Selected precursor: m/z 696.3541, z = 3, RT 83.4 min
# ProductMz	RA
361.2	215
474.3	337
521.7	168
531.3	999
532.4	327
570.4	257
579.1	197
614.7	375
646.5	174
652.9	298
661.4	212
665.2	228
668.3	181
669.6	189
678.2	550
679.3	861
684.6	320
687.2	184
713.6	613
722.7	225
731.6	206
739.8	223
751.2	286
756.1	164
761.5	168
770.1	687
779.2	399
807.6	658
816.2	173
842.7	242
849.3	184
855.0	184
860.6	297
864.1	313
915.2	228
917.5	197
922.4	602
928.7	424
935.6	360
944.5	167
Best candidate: NYIDHVEITAAESIGIEGR (99%)
Modifications: none
Calculated mass: 2086.0331 Da
Precursor mass error: +3.5 ppm
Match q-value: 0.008
Residues whose order the peaks leave open: N1-I3, D4-A10, G18-R19
Assignments:
y3	361.2
y4	474.3
y5	531.3
y5 13C	532.4
b10^2	579.1
b11^2	614.7
b12^2	679.3
b13^2	722.7
y7	731.6
b14-H2O^2	770.1
b14^2	779.2
b15^2	807.6
y16^2	849.3
b16-H2O^2	855.0
y8	860.6
b16^2	864.1
b17^2	928.7

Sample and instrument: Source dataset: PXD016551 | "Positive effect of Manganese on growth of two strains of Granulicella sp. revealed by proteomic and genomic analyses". Species of origin: Granulicella sp. Experimental condition: strain: 5B5; genome: CP046444; material: cells (cytosolic protein extract); time: day 4 of growth; medium: PSYL5 medium. Proteolytic enzyme: trypsin. Peptides were fragmented with CID and the spectra were recorded on LTQ Orbitrap Velos. MS2 resolution: low (0.5 m/z tolerance).